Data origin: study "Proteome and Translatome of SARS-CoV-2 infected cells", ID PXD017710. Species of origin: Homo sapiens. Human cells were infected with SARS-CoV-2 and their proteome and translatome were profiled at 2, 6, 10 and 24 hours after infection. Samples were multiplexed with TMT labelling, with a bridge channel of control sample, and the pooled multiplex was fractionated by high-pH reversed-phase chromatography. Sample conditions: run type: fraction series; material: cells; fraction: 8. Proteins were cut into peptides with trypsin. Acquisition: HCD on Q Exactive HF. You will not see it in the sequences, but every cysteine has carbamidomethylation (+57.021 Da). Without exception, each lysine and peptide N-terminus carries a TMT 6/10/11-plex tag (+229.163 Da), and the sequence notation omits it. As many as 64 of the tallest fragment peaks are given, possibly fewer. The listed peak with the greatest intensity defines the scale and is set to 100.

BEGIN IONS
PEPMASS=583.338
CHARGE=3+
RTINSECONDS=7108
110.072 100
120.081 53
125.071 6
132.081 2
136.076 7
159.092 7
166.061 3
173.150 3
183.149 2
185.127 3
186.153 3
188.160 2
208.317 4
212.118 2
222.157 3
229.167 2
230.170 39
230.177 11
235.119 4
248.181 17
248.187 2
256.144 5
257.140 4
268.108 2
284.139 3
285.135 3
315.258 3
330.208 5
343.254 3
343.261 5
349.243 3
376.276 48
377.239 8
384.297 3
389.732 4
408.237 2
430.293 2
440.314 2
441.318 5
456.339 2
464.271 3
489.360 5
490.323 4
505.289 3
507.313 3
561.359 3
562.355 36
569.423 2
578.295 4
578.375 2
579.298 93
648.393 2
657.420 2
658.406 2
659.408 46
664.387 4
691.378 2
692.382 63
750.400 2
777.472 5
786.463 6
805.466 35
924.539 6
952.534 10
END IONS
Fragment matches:
y1 +K	376.276
y2 +W	562.355
y3 +P	659.408
y3 2+	330.208
b1 +F	377.239
b2 +S	464.271
b3 +D	579.298
b4 +I	692.382
b5 +I	805.466
b6 +F	952.534
a1	349.243
a4	664.387
a5	777.472
a6	924.539
int(HP)	235.119
int(PW-CO)	256.144
int(FH-CO)	257.140
int(PW)	284.139
int(FH)	285.135
H immonium	110.072
F immonium	120.081
W immonium	159.092
intact tag	230.170
Likeliest peptide: FSDIIFHPWK
Posterior probability: 0.99
Share of listed intensity explained: 80%
Cleavages seen: 9 of 9
Protein match: Protein Aster-B (GRAMD1B, Q3KR37)
Protein positions: 408-417